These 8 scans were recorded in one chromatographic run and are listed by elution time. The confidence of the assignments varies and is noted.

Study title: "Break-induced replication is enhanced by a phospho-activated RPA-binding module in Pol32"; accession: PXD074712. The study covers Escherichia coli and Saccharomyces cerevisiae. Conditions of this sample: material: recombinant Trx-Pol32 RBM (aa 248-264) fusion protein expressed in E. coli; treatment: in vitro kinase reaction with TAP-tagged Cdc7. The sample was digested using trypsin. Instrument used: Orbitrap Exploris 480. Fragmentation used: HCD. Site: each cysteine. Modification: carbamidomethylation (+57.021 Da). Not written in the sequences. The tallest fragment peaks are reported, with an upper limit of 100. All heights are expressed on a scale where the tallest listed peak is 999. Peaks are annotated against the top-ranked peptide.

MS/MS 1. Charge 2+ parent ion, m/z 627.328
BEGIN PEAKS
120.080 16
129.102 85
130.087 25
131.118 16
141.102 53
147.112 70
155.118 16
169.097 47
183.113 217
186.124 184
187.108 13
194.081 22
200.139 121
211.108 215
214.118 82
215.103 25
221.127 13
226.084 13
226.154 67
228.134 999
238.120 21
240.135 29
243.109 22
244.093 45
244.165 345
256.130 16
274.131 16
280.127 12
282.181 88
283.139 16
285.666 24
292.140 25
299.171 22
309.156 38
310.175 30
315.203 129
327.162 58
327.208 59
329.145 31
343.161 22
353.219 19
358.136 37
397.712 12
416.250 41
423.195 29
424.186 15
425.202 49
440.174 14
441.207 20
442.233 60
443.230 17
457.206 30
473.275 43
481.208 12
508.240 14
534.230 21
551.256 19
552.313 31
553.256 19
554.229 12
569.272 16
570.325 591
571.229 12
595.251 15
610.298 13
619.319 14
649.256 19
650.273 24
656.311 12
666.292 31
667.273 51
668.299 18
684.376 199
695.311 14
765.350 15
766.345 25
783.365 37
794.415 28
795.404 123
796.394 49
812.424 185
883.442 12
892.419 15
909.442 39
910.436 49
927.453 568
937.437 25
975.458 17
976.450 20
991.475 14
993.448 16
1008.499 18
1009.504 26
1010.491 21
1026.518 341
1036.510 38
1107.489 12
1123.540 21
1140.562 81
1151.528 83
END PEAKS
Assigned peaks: 228.134 -> b2 | 570.325 -> y6 | 927.453 -> y9 | 244.165 -> y2 | 1026.518 -> y10 | 211.108 -> b2-NH3 | 684.376 -> y7 | 812.424 -> y8 | 186.124 -> int. NV-CO | 315.203 -> y3 | 795.404 -> y8-NH3 | 200.139 -> a2 | 129.102 -> y1-H2O | 214.118 -> int. NV | 1140.562 -> y11 | 147.112 -> y1 | 226.154 -> y2-H2O | 442.233 -> b4 | 141.102 -> int. AP-CO | 910.436 -> y9-NH3 | 425.202 -> b4-NH3 | 169.097 -> int. AP | 244.093 -> int. DQ | 473.275 -> y5 | 416.250 -> y4 | 909.442 -> y9-H2O | 358.136 -> int. DQN | 552.313 -> y6-H2O | 329.145 -> int. NVD | 457.206 -> int. NVDQ | 310.175 -> b3-NH3 | 794.415 -> y8-H2O | 1009.504 -> y10-NH3 | 215.103 -> int. VD | 130.087 -> y1-NH3 | 285.666 -> y6 2+ | 243.109 -> int. QN | 343.161 -> int. VDQ | 1123.540 -> y11-NH3 | 238.120 -> int. PGT-H2O | 1010.491 -> b10 | 553.256 -> b5-NH3 | 1008.499 -> y10-H2O | 256.130 -> int. PGT | 187.108 -> int. VD-CO | 397.712 -> y8-H2O 2+
Putative peptide: LNVDQNPGTAPK, probability 75%; or none of these, probability 25%

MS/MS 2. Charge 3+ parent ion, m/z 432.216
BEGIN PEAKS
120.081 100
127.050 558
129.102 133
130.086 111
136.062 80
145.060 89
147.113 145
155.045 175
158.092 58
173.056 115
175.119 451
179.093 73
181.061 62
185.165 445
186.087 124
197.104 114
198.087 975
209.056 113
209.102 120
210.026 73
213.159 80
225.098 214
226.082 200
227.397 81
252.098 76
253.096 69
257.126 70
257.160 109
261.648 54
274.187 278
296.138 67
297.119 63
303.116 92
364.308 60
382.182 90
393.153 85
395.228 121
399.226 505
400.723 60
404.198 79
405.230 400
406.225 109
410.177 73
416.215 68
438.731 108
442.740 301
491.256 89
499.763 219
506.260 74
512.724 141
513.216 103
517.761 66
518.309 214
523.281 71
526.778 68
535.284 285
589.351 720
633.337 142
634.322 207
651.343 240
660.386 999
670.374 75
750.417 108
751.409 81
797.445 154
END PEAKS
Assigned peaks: 660.386 -> y6 | 198.087 -> a3 | 589.351 -> y5 | 127.050 -> a2 | 399.226 -> y7 2+ | 175.119 -> y1 | 405.230 -> y3 | 442.740 -> y8 2+ | 535.284 -> y10 2+ | 274.187 -> y2 | 499.763 -> y9 2+ | 225.098 -> int. SH | 518.309 -> y4 | 226.082 -> b3 | 155.045 -> b2 | 797.445 -> y7 | 186.087 -> int. AN | 209.102 -> int. HA | 197.104 -> int. SH-CO | 257.160 -> y2-NH3 | 393.153 -> b5-H2O | 410.177 -> int. ANSH | 257.126 -> int. AAN | 296.138 -> int. SHA | 297.119 -> b4 | 158.092 -> y1-NH3
Putative peptide: D(-h2o)GAANSHAAIMVR, probability 85%; or none of these, probability 15%

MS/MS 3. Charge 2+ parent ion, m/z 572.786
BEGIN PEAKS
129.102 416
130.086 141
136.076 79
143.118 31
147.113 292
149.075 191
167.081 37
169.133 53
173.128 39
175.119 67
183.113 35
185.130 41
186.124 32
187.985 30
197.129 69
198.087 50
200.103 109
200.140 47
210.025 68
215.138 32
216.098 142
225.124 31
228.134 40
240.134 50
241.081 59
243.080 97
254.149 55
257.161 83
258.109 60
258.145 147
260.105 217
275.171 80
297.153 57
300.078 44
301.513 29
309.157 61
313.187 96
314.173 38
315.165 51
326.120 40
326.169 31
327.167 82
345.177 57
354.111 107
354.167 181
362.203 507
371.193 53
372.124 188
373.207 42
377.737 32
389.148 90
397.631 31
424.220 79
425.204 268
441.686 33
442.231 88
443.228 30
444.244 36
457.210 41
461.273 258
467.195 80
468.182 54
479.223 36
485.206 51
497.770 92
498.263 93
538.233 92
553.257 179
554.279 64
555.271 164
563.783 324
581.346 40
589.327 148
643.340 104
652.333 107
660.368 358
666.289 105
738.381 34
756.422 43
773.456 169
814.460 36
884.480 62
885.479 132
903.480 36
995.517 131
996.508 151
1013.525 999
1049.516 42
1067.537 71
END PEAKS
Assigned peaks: -
Putative peptide: not identified

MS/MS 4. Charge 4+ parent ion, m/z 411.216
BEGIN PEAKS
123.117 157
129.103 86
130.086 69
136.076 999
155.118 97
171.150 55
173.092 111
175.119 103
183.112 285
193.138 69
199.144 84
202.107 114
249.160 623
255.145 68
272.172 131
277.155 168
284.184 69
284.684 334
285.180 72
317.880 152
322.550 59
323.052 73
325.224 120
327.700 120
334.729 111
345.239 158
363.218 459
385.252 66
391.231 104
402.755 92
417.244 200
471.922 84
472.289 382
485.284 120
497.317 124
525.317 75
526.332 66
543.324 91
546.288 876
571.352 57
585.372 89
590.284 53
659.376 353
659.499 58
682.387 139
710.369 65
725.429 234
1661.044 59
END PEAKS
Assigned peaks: 546.288 -> b5 | 472.289 -> y4 | 272.172 -> y5 2+ | 175.119 -> y1 | 543.324 -> y5 | 525.317 -> y5-H2O | 385.252 -> y3 | 590.284 -> y11-NH3 2+
Putative peptide: MLSLTEQHSAASPLR at M+1, probability 60%; or none of these, probability 40%

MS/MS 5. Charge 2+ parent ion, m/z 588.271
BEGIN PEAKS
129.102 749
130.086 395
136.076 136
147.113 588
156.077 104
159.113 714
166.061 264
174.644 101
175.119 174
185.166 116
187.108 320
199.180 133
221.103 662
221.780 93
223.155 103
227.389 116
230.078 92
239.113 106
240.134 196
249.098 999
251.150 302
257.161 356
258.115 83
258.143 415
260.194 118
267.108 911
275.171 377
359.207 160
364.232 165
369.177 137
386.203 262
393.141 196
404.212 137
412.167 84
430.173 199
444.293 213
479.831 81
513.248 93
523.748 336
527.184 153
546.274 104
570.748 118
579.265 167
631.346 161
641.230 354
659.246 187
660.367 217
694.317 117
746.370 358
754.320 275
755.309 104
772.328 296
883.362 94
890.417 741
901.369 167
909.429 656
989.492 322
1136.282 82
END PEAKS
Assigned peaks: 249.098 -> b2-H2O | 267.108 -> b2 | 129.102 -> y1-H2O | 909.429 -> y7 | 147.113 -> y1 | 258.143 -> y2-NH3 | 130.086 -> y1-NH3 | 275.171 -> y2 | 746.370 -> y6 | 257.161 -> y2-H2O | 641.230 -> b5-H2O | 523.748 -> y8 2+ | 772.328 -> b6 | 754.320 -> b6-H2O | 386.203 -> y3-H2O | 430.173 -> b3 | 393.141 -> int. YDN | 659.246 -> b5 | 901.369 -> b7 | 579.265 -> parent-H2O 2+ | 631.346 -> y5 | 527.184 -> b4-H2O | 404.212 -> y3 | 136.076 -> imm Y | 239.113 -> a2 | 883.362 -> b7-H2O | 230.078 -> int. DN | 412.167 -> b3-H2O
Putative peptide: EHYDNIEQK, probability 99%

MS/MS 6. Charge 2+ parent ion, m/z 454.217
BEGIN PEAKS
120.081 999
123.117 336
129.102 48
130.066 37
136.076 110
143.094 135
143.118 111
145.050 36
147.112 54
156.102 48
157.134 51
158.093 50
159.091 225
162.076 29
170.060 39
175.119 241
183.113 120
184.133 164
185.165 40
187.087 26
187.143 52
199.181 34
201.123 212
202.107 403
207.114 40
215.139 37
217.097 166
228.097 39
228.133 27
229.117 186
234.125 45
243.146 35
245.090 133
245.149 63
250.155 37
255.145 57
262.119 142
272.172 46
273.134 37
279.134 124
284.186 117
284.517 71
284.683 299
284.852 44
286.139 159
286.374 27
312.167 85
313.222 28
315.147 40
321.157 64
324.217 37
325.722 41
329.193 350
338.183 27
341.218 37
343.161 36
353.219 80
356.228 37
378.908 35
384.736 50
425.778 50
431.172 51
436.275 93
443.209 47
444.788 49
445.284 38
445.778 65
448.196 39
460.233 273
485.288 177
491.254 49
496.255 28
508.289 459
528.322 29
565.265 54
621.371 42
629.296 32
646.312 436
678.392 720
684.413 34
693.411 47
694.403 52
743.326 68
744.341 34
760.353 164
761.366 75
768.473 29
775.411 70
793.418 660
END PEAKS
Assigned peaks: 120.081 -> imm F | 646.312 -> y5 | 329.193 -> y3 | 460.233 -> y4 | 175.119 -> y1 | 159.091 -> imm W | 760.353 -> y6 | 262.119 -> b2 | 245.090 -> b2-NH3 | 312.167 -> y3-NH3 | 743.326 -> y6-NH3 | 255.145 -> y2-NH3 | 431.172 -> b3-NH3 | 158.093 -> y1-NH3 | 443.209 -> y4-NH3 | 272.172 -> y2 | 234.125 -> a2 | 315.147 -> y5-NH3 2+ | 448.196 -> b3
Putative peptide: FNWMGPR, probability 99%

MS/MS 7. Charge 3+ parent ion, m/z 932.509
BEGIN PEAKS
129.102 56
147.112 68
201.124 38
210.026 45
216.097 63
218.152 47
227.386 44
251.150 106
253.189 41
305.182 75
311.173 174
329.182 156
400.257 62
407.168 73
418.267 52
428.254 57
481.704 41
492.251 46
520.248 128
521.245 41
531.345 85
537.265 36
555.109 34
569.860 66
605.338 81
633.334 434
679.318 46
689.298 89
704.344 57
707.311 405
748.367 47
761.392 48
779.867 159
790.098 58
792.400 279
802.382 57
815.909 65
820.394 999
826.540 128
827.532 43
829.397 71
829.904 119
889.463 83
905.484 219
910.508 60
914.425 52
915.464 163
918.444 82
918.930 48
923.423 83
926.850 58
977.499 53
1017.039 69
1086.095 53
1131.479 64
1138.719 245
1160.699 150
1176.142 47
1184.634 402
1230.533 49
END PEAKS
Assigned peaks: 820.394 -> b15-H2O 2+ | 1184.634 -> y22 2+ | 1138.719 -> y11 | 311.173 -> b3-H2O | 779.867 -> b14 2+ | 329.182 -> b3 | 520.248 -> b10-NH3 2+ | 826.540 -> y8 | 829.904 -> b15 2+ M+1 | 531.345 -> y5 | 305.182 -> y3 | 829.397 -> b15 2+ | 1017.039 -> y19 2+ | 147.112 -> y1 | 569.860 -> y11 2+ | 216.097 -> int. SQ | 400.257 -> y4-H2O | 428.254 -> b4 | 129.102 -> y1-H2O | 418.267 -> y4 | 218.152 -> y2 | 201.124 -> b2
Putative peptide: ISQVPTHDVGPYQNVPSKPVVILSAK plus a sodium ion in place of a proton (+21.982 Da), site not determined, probability 40%; or none of these, probability 60%

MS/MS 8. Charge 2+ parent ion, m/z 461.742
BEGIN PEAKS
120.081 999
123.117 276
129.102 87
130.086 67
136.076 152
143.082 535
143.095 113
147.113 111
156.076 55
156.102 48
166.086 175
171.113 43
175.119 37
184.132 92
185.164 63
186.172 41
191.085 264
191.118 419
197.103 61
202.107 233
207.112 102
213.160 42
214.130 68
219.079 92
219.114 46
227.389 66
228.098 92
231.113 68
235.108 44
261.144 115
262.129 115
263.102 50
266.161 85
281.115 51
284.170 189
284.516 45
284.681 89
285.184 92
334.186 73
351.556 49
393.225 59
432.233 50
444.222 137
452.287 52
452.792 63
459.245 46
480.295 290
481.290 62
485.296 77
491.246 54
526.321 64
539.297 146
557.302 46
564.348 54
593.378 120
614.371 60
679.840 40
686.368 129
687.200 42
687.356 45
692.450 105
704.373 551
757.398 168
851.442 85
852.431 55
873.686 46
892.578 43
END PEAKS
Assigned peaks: 120.081 -> imm F | 704.373 -> y6 | 191.118 -> a2 | 166.086 -> y1 | 757.398 -> b7 | 686.368 -> y6-H2O | 851.442 -> y7 | 491.246 -> y4 | 281.115 -> y2 | 432.233 -> b4 | 263.102 -> y2-H2O | 219.114 -> b2 | 687.356 -> y6-NH3
Putative peptide: AFGRPLDF, probability 95%